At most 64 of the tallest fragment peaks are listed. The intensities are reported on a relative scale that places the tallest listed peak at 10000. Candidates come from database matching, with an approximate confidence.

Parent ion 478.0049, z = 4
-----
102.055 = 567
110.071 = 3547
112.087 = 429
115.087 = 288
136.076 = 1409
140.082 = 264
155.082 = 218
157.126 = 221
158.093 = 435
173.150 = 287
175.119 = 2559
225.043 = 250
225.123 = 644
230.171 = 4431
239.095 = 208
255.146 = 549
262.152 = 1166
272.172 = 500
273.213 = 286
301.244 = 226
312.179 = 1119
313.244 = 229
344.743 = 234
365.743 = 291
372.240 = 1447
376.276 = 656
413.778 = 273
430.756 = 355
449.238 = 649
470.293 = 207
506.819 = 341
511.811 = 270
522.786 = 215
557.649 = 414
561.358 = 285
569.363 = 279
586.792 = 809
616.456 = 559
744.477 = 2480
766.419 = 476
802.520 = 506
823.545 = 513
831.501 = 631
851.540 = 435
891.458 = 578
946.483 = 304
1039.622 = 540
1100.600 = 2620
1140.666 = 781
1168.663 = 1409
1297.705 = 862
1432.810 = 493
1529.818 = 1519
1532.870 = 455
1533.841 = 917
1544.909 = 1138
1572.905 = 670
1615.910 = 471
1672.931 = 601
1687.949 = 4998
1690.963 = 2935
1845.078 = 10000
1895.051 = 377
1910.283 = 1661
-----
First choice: (+229.16)-K(+229.16)TYSTEEYHHR, confident
Mods: a TMT 6/10/11-plex tag on the N-terminus and a TMT 6/10/11-plex tag on K1; Precursor error: +0.5 ppm; Backbone bonds with an ion: 8 of 10; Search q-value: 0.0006; Protein match: Pro-cathepsin H (CTSH, P09668); Position in protein: 44-54; Species: Homo sapiens; Measured neutral mass: 1907.990 Da; Residues whose order the peaks leave open: K1-T2, S4-T5
Assigned peaks:
175.119	y1+ +R
312.179	y2+ +H
449.238	y3+ +H
225.123	y3++
344.743	b2++ +(+229.16)-K(+229.16)T
851.540	b3+ +Y
1039.622	b5+ +ST
1168.663	b6+ +E
1297.705	b7+ +E
158.093	y1-NH3+
823.545	a3+
1140.666	a6+
102.055	immonium E
110.071	immonium H
112.087	immonium R-NH3
136.076	immonium Y
230.171	whole tag

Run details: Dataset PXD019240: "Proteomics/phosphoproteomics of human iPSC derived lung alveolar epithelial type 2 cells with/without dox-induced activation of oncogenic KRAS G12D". The analysed material came from Homo sapiens. Experimental condition: strain: iPSC line with NKX2-1 GFP and SFTPC tdTomato reporters; material: iPSC-derived alveolar epithelial type 2 cells; genotype: doxycycline-inducible KRAS G12D in AAVS1; extract: whole proteome; tmt mix: doxycycline vs vehicle. Proteolysis: trypsin. Source instrument: Q Exactive HF-X. Processing: isotope clusters collapsed and converted to charge 1; other peaks left as measured.